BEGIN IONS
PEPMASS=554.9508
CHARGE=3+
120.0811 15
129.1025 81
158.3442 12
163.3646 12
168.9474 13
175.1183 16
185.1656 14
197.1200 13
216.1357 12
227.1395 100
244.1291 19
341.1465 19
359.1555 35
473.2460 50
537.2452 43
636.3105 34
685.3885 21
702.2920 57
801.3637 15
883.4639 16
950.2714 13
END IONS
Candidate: (+57.02)-VSDIDDVILVGGM(+15.99)TR (confidence 75%)
What each peak is: 175.1183 [y1+], 537.2452 [y5+], 636.3105 [y6+], 244.1291 [b2+], 359.1555 [b3+], 702.2920 [b6+], 801.3637 [b7+], 473.2460 [y5-CH4SO+], 341.1465 [b3-H2O+], 129.1025 [a1+], 216.1357 [a2+]

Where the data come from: This one is from Cupriavidus necator H16. Proteolytic enzyme: trypsin. Mass spectrometer used: Q Exactive HF. Peaks come from MaxQuant's processed lists, in which most multiply charged fragments are given as 1+.